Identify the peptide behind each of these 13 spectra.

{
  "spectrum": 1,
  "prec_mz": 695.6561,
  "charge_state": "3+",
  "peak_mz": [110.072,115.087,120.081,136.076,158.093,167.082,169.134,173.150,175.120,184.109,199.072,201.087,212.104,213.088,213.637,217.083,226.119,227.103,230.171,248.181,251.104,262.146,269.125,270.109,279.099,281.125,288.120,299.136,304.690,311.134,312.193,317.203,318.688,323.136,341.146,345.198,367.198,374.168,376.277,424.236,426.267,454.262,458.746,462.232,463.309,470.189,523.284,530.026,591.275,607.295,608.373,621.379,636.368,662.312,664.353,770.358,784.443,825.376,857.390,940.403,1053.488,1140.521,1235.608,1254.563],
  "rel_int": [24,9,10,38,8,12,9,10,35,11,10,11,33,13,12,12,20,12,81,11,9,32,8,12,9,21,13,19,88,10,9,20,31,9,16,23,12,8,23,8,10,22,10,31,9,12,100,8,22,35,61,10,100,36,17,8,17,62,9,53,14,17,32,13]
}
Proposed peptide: [TMT6plex]-SHS[Phospho]LPNSLDYAQ[Deamidated]ASER (confident)
Precursor mass error: +2.4 ppm
Intensity explained: 64%
Organism: Mus musculus
Peak identities:
b4-H3PO4 636.368
b3-H3PO4 523.284
tag ion 230.171
y7 825.376
y8 940.403
immonium Y 136.076
y6 662.312
y1 175.120
internal PN 212.104
b3-H3PO4++ 262.146
y4 462.232
b4-H3PO4++ 318.688
immonium H 110.072
y5 591.275
b2 454.262
internal PNS-H2O 281.125
b1 317.203
internal PNS 299.136
y10 1140.521
y9 1053.488
internal Q[Deamidated]AS 288.120
y11 1254.563
internal Q[Deamidated]AS-H2O 270.109
internal SE 217.083
internal PN-CO 184.109
internal AQ[Deamidated] 201.087
b3++ 311.134
internal SE-H2O 199.072
a2 426.267
internal DY 279.099
internal DY-CO 251.104
y3-NH3 374.168
b6-H3PO4++ 424.236
y1-NH3 158.093

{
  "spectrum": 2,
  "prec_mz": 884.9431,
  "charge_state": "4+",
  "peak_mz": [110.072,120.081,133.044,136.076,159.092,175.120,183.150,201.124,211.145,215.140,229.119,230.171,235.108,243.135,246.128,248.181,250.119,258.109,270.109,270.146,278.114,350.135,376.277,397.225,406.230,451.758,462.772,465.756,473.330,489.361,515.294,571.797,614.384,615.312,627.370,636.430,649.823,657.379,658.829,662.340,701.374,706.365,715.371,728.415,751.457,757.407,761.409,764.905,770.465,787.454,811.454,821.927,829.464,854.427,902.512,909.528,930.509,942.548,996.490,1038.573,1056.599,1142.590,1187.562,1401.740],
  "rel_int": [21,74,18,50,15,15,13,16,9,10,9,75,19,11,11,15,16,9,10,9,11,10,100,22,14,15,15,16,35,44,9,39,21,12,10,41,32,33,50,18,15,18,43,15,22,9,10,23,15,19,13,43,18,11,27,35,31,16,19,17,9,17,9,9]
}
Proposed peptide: [TMT6plex]-RLDC[Carbamidomethyl]GVPDSSLVNYAN[Deamidated]FSC[Carbamidomethyl]LEGTDFLK[TMT6plex] (fairly confident)
Precursor mass error: +1.8 ppm
Intensity explained: 67%
Peak identities:
y1 376.277
tag ion 230.171
immonium F 120.081
immonium Y 136.076
b10++ 658.829
y2 489.361
b13++ 821.927
b11++ 715.371
y3 636.430
b8++ 571.797
y6 909.528
b10-H2O++ 649.823
b6 930.509
a6 902.512
b12++ 764.905
y4 751.457
b3 614.384
b16++ 996.490
internal YA 235.108
b11-H2O++ 706.365
immonium C(cam) 133.044
b8 1142.590
y7 1038.573
b6++ 465.756
internal NY-CO 250.119
internal SL 201.124
b9++ 615.312
internal LE 243.135
internal NY 278.114
internal YAN[Deamidated] 350.135
internal LE-CO 215.140
internal LD 229.119

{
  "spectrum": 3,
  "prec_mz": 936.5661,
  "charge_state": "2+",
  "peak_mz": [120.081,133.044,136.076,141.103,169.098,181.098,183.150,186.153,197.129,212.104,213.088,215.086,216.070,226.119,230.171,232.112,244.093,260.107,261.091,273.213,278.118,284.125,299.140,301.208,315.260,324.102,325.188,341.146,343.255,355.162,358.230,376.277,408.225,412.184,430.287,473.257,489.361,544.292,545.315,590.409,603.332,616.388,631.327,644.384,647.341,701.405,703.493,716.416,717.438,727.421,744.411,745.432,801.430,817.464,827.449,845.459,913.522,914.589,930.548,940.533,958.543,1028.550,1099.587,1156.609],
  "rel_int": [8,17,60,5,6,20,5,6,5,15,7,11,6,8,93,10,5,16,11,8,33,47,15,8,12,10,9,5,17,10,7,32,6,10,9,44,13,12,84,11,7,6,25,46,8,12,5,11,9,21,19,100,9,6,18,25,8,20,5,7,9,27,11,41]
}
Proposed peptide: [TMT6plex]-AGN[Deamidated]ASLTLPNLTLK[TMT6plex] (confident)
Precursor mass error: +2.3 ppm
Intensity explained: 34%
Organism: Mus musculus
Peak identities:
tag ion 230.171
b3 473.257
y1 376.277
b5 631.327
b7 845.459
y6 914.589
b6 744.411
b7-H2O 827.449
y2 489.361
b4 544.292
a6 716.416
y3 590.409
b8 958.543
internal LPN 325.188
b1 301.208
a1 273.213
b8-H2O 940.533
a5 603.332
b2 358.230
a7 817.464
internal GN[Deamidated]A 244.093
a8 930.548
y4 703.493

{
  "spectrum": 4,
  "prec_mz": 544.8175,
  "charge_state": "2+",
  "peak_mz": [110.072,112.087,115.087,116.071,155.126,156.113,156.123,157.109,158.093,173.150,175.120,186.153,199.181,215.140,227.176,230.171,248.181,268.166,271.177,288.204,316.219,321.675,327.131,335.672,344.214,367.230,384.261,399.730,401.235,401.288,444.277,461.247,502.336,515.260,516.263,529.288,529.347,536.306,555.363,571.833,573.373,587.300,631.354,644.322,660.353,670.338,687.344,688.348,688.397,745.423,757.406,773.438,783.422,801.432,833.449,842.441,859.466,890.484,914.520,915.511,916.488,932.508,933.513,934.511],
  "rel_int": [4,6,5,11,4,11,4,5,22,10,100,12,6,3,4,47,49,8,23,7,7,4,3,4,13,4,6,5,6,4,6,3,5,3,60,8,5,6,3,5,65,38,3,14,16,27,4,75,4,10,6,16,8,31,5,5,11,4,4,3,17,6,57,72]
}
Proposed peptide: [TMT6plex]-NGN[Deamidated]ATLLR (confident)
Precursor mass error: +1.5 ppm
Intensity explained: 63%
Peak identities:
y1 175.120
b5 688.348
y5 573.373
b3 516.263
tag ion 230.171
b4 587.300
b6 801.432
b5-H2O 670.338
y2-NH3 271.177
y1-NH3 158.093
a6 773.438
a5 660.353
b1 344.214
y7 745.423
b6-H2O 783.422
y2 288.204
a1 316.219
immonium R-NH3 112.087
internal LL-CO 199.181
precursor-NH3++ 536.306
y3-NH3 384.261
b2 401.235
y4 502.336
y1-H2O 157.109
y3 401.288
internal LL 227.176
b7 914.520
y6 688.397
internal TL 215.140
b7 13C 915.511
y5-H2O 555.363

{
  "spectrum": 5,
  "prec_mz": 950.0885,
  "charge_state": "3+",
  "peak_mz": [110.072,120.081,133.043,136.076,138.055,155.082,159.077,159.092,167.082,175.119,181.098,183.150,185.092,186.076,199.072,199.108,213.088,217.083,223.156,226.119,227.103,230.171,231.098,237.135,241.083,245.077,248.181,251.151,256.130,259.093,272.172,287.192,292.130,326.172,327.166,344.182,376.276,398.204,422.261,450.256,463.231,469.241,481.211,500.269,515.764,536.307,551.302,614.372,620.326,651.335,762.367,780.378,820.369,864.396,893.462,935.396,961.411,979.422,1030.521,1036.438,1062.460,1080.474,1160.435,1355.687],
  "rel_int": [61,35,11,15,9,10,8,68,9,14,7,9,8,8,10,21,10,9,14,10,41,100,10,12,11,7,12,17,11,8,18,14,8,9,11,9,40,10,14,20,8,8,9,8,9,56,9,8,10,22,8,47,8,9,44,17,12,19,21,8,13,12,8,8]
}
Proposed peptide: [TMT6plex]-GYTS[Phospho]EDDTWEPEVHLEDC[Carbamidomethyl]K[TMT6plex] (fairly confident)
Precursor mass error: +3.0 ppm
Intensity explained: 70%
Organism: Mus musculus
Peak identities:
tag ion 230.171
immonium W 159.092
immonium H 110.072
y2 536.307
y4 780.378
y5 893.462
internal EP 227.103
y1 376.276
y3 651.335
y6 1030.521
internal EP-CO 199.108
b2 450.256
b7-H3PO4 979.422
internal HL 251.151
immonium Y 136.076
internal HL-CO 223.156
a2 422.261
b1 287.192
b8-H3PO4 1080.474
internal VH 237.135
immonium C(cam) 133.043
internal DT-H2O 199.072
b4-H3PO4 620.326
internal DT 217.083
y3++ 326.172
b3 551.302
y6++ 515.764
b6-H3PO4 864.396
y9 1355.687
internal PEVH 463.231
y4-H2O 762.367
b8-H2O 1160.435
internal ED 245.077

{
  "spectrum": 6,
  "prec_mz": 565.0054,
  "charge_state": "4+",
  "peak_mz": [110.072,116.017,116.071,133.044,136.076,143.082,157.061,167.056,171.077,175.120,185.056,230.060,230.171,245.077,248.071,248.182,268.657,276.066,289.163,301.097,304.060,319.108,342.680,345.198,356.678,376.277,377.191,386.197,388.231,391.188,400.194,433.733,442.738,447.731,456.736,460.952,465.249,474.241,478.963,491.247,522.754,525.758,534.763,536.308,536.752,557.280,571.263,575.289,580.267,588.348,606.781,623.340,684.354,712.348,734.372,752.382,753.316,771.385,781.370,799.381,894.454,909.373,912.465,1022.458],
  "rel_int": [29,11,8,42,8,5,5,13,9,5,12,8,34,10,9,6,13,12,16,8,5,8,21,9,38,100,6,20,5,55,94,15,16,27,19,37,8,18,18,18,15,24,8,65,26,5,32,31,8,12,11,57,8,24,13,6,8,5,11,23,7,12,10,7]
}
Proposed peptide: [TMT6plex]-N[Deamidated]ETHSIC[Carbamidomethyl]SAC[Carbamidomethyl]DESC[Carbamidomethyl]K[TMT6plex] (confident)
Precursor mass error: +2.8 ppm
Intensity explained: 73%
Organism: Mus musculus
Peak identities:
y1 376.277
b5++ 400.194
y2 536.308
y3 623.340
b5-H2O++ 391.188
immonium C(cam) 133.044
b4++ 356.678
tag ion 230.171
b8-H2O++ 571.263
b3 575.289
immonium H 110.072
b6-H2O++ 447.731
b7++ 536.752
b4 712.348
b5 799.381
b6++ 456.736
b2 474.241
y14++++ 478.963
y2++ 268.657
y4-H2O 734.372
internal C[Carbamidomethyl]D 276.066
b9-H2O++ 606.781
b5-H2O 781.370
internal DE 245.077
b6 912.465
internal C[Carbamidomethyl]S 248.071
b1 345.198
b8++ 580.267
a4 684.354
internal C[Carbamidomethyl]S-H2O 230.060
internal C[Carbamidomethyl]SA 319.108
b11++ 753.316
internal C[Carbamidomethyl]SA-H2O 301.097
b6-H2O 894.454
y4 752.382
b3-H2O 557.280
a5 771.385

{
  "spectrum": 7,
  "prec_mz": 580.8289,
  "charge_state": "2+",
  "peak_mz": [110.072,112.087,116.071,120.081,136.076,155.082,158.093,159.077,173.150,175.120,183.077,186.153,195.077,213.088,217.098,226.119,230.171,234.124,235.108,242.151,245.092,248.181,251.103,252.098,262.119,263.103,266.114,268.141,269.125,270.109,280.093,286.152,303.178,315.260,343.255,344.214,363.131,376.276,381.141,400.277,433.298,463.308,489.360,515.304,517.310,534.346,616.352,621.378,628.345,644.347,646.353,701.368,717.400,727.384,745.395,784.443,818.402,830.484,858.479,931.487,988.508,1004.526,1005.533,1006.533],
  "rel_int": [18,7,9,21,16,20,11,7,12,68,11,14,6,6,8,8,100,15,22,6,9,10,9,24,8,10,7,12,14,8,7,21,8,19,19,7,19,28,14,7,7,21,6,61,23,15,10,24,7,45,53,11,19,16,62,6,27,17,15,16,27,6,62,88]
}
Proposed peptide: [TMT6plex]-LGN[Deamidated]ETLQR (confident)
Precursor mass error: +2.8 ppm
Intensity explained: 48%
Organism: Mus musculus
Peak identities:
tag ion 230.171
y1 175.120
b5 745.395
b3 515.304
y5 646.353
b4 644.347
y7 818.402
y4 517.310
y2-NH3 286.152
a5 717.400
b1 343.255
a1 315.260
a6 830.484
b5-H2O 727.384
b6 858.479
y1-NH3 158.093
a4 616.352
y2 303.178
b2 400.277
y5-H2O 628.345
immonium R-NH3 112.087

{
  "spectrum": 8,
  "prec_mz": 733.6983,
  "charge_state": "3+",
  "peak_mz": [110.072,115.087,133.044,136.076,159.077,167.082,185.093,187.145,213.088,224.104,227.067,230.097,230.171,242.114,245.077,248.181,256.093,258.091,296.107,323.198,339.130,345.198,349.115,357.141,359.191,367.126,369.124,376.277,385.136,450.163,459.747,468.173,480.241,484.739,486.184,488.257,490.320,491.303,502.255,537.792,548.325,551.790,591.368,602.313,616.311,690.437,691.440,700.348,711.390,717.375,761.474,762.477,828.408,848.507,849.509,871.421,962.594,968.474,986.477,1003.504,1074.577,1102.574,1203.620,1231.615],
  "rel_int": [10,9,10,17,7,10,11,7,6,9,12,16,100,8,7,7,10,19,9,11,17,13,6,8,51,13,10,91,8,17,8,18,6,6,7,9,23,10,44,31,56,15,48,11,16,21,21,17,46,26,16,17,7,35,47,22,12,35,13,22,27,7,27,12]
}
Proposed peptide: [TMT6plex]-DRTN[Deamidated]QTGVEPC[Carbamidomethyl]YGDK[TMT6plex] (confident)
Precursor mass error: +2.3 ppm
Intensity explained: 58%
Organism: Mus musculus
Peak identities:
tag ion 230.171
y1 376.277
y3 548.325
b4++ 359.191
y4 711.390
b7++ 502.255
y6 968.474
a9 1203.620
a8 1074.577
b4 717.375
b7 1003.504
y5 871.421
internal PC[Carbamidomethyl] 258.091
b4-NH3 700.348
immonium Y 136.076
b9++ 616.311
internal PC[Carbamidomethyl]-CO 230.097
b8++ 551.790
b7-NH3 986.477
b1 345.198
b9 1231.615
immonium C(cam) 133.044
y2 491.303
internal TG 159.077
b8 1102.574
b5-NH3 828.408
y6++ 484.739

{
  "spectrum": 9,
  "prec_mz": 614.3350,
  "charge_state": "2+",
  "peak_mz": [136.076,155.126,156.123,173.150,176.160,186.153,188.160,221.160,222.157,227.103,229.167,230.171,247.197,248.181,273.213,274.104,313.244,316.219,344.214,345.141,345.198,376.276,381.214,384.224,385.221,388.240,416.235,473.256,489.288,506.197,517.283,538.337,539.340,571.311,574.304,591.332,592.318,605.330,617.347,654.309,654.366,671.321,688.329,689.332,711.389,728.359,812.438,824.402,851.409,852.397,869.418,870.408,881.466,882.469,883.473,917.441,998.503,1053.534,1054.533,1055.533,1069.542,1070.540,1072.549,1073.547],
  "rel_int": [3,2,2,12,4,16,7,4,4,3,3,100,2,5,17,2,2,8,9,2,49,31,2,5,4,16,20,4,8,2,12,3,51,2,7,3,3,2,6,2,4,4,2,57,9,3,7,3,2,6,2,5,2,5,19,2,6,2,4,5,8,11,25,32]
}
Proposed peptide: [TMT6plex]-N[Deamidated]ATGDYK[TMT6plex] (confident)
Precursor mass error: +0.5 ppm
Intensity explained: 62%
Organism: Mus musculus
Peak identities:
tag ion 230.171
b5 689.332
y2 539.340
b1 345.198
y1 376.276
b2 416.235
y6 883.473
a2 388.240
b3 517.283
y4 711.389
a3 489.288
y5 812.438
b4 574.304
b6 852.397
y3 654.366
b5-H2O 671.321
a6 824.402
immonium Y 136.076
precursor-H2O++ 605.330
internal TGD 274.104
internal ATGD 345.141

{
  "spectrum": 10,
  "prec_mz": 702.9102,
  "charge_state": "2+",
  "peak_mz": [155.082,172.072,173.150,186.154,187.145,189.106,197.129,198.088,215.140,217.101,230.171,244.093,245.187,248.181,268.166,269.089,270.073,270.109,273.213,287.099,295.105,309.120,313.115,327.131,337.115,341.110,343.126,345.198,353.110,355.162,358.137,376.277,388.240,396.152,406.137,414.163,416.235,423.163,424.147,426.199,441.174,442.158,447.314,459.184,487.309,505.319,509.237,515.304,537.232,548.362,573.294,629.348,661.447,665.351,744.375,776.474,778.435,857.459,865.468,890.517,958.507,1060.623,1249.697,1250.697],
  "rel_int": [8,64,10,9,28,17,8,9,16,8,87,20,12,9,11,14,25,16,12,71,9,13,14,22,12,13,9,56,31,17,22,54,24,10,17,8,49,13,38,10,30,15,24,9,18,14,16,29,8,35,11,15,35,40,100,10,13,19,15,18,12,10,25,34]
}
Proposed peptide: [TMT6plex]-DAVNN[Deamidated]ITAK[TMT6plex] (confident)
Precursor mass error: +2.3 ppm
Intensity explained: 41%
Organism: Mus musculus
Peak identities:
b5 744.375
tag ion 230.171
b1 345.198
y1 376.277
b2 416.235
y3 548.362
y4 661.447
b3 515.304
y2 447.314
a2 388.240
b6 857.459
y6 890.517
a3 487.309
b4 629.348
b7 958.507
y8 1060.623
y5 776.474

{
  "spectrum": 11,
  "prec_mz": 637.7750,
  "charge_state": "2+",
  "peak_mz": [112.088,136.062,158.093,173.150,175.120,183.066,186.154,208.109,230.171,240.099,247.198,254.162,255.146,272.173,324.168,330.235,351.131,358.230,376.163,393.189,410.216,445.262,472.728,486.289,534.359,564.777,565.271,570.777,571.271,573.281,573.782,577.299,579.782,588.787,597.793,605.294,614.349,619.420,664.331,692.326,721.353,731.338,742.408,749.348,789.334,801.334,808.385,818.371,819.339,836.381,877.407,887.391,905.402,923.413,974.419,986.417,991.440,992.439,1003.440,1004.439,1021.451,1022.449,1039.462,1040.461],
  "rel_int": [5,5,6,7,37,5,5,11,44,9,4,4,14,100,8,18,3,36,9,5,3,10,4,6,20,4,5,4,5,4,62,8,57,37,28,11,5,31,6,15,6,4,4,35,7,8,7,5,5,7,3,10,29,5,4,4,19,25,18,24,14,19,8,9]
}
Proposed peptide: [TMT6plex]-QSC[Carbamidomethyl]SGSS[Phospho]PR (confident)
Precursor mass error: +2.3 ppm
Intensity explained: 48%
Organism: Mus musculus
Peak identities:
y2 272.173
tag ion 230.171
precursor-H3PO4++ 588.787
y1 175.120
b1 358.230
b5 749.348
b7-H3PO4 905.402
a1 330.235
b4 692.326
y2-NH3 255.146
b3 605.294
b2 445.262
a3 577.299
a6 808.385
b6 836.381
a5 721.353
a4 664.331
y1-NH3 158.093
immonium R-NH3 112.088
b6-H2O 818.371
b5-H2O 731.338
y2-H2O 254.162

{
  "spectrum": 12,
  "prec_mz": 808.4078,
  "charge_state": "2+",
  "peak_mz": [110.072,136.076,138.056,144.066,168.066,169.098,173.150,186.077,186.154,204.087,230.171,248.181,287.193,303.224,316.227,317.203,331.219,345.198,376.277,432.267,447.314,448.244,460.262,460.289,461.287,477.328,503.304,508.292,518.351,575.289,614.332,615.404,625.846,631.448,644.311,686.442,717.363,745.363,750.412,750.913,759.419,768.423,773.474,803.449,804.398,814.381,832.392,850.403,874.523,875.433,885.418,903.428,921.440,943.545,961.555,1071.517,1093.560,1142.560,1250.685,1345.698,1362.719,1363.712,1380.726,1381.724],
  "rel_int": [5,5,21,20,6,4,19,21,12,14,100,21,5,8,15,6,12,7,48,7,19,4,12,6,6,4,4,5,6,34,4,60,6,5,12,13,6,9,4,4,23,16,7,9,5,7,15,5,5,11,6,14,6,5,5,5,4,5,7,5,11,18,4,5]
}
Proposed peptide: [TMT6plex]-TEN[Deamidated]S[Phospho]TSAPAAK[TMT6plex] (fairly confident)
Precursor mass error: +6.4 ppm
Intensity explained: 54%
Organism: Mus musculus
Peak identities:
tag ion 230.171
y4 615.404
y1 376.277
b3 575.289
precursor-H3PO4++ 759.419
y2 447.314
b6-H3PO4 832.392
b7-H3PO4 903.428
y5 686.442
b4-H3PO4 644.311
b1 331.219
b2 460.262
b5-H3PO4 745.363
a1 303.224
y6 773.474
a2 432.267
y3 518.351
b9-H3PO4 1071.517
b10-H3PO4 1142.560
y8-H3PO4 943.545
y7 874.523
internal AP 169.098

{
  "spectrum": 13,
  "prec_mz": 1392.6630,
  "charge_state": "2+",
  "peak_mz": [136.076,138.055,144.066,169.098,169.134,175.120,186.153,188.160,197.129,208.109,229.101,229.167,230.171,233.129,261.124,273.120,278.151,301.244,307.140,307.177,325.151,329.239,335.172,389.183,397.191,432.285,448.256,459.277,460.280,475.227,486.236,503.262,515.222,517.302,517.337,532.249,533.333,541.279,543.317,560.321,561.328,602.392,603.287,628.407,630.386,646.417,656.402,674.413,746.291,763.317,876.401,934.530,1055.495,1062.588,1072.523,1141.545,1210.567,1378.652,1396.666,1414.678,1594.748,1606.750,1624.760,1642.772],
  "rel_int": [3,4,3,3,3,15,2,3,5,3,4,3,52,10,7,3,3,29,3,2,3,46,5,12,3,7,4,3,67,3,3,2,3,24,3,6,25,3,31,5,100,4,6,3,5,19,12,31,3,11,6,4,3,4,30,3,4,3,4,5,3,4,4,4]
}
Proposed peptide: [TMT6plex]-VMTIPYQPMPASS[Phospho]PVIC[Carbamidomethyl]AGGQDR (fairly confident) or [TMT6plex]-VMTIPYQPMPAS[Phospho]SPVIC[Carbamidomethyl]AGGQDR (doubtful)
Same sequence; the site is what is uncertain.
Precursor mass error: +2.4 ppm
Intensity explained: 84%
Organism: Mus musculus
Peak identities (top candidate):
b3 561.328
b2 460.280
tag ion 230.171
b1 329.239
b4 674.413
b3-H2O 543.317
y10 1072.523
a1 301.244
a3 533.333
a4 646.417
y1 175.120
b4-H2O 656.402
internal PYQ 389.183
y7 763.317
internal PY-CO 233.129
internal PY 261.124
a2 432.285
y6 603.287
y5 532.249
y8 876.401
internal PV 197.129
b7 1062.588
y16-H3PO4 1624.760
b6 934.530
internal PM 229.101
y14-H3PO4 1396.666
internal PYQP 486.236
y7-NH3 746.291
internal PV-CO 169.134
internal PMPA 397.191
y2-NH3 273.120
y5-NH3 515.222
y11-H3PO4 1141.545
y10-NH3 1055.495
internal PA 169.098
immonium Y 136.076
y4 475.227
internal PVIC[Carbamidomethyl]A 541.279

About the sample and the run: Source organism: Mus musculus. The study examines signaling changes underlying beta-cell dysfunction in obese diabetic db/db mice and their recovery toward a normal phenotype when moved from a hyperglycemic to a euglycemic environment. Pancreatic islets from db/db and wild-type mice were profiled by TMT-based quantitative phosphoproteomics and sialylated N-glycopeptide proteomics.